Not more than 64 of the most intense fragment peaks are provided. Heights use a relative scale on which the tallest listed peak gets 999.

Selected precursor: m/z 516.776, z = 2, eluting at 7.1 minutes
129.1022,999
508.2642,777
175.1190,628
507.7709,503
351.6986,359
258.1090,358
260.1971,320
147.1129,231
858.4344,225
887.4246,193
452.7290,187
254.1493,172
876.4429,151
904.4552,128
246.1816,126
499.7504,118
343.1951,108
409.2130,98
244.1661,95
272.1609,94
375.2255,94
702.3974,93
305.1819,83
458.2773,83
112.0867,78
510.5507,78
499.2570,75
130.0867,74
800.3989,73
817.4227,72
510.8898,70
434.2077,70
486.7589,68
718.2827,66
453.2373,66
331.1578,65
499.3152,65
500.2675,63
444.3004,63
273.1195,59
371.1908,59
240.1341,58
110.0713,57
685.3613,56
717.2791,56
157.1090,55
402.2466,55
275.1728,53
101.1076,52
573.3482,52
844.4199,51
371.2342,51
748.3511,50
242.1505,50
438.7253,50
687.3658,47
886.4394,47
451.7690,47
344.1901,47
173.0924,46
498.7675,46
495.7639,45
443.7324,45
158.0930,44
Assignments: y1 175.12, y3 444.30, y4 573.35, y5 702.40, y5^2 351.70, y6 817.42, y6^2 409.21, y7 904.46, y7^2 452.73, b3 331.16, b7 858.43, y1-H2O 157.11, y1-NH3 158.09, y5-NH3 685.36, y6-NH3 800.40, y7-H2O 886.44, y7-NH3 887.42, a1 101.11, parent-H2O^2 507.77, parent-NH3^2 508.26, imm(R-NH3) 112.09
Assignment: KSDEELRR
ID confidence: 99%
Elemental formula: C41H73N15O16
Theoretical neutral mass: 1031.5360 Da
Intensity explained: 45%
Bond coverage: 6 of 7
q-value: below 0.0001
Protein: Multifunctional fusion protein (msrB, B2UQK3)
Protein's organism: Akkermansia muciniphila
Observed mass: 1031.537 Da

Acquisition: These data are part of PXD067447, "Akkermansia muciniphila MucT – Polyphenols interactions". The sample was prepared from Akkermansia muciniphila ATCC BAA-835. Sample conditions: strain: MucT (ATCC BAA-835); material: cells; medium: basal medium; treatment: vehicle control; time: 21 h. Cleaved with trypsin. Recorded with HCD fragmentation (instrument: Orbitrap Exploris 480).